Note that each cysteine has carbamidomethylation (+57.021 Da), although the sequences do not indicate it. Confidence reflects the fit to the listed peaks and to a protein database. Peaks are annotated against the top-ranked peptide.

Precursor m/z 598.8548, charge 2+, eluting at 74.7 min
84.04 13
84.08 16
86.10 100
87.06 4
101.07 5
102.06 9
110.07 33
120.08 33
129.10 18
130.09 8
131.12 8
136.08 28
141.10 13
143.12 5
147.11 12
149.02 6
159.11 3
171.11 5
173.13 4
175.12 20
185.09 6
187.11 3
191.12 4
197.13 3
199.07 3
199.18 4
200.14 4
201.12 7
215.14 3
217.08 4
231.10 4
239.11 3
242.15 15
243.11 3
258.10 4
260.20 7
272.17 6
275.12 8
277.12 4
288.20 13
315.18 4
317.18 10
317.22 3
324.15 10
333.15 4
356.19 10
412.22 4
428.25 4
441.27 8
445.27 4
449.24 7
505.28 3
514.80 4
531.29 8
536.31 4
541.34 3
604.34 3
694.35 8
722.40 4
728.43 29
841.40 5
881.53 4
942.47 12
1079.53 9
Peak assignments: 147.11 (y1); 260.20 (y2); 317.22 (y3); 445.27 (y4); 728.43 (y7); 242.15 (b2); 356.19 (b3); 129.10 (y1-H2O); 130.09 (y1-NH3); 428.25 (y4-NH3); 412.22 (internal-NIPS); 84.04 (imm(Q-NH3)); 84.08 (imm(K-NH3)); 86.10 (imm(L/I)); 87.06 (imm(N)); 101.07 (imm(Q))
Putative IDs: {"IQNIPSVQGLK": "99%"}
Formula: C53H93N15O16; Monoisotopic mass: 1195.6925 Da; Precursor error: +2.2 ppm; Cleavages seen: 7 of 10; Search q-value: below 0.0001; Source protein: Putative leucine-rich repeat-containing protein (G4VF95); Location: 124-134; Organism: Schistosoma mansoni; Measured neutral mass: 1195.695 Da; Stretches of unproven order: I1-Q2, P5-V7

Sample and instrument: The material is from Schistosoma mansoni. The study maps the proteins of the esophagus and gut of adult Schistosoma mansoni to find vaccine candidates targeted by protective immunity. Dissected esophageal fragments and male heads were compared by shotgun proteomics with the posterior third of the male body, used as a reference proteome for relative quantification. Conditions of this sample: material: male head; time: adult, 45 days after mouse infection; sex: male. Proteins were cut into peptides with trypsin.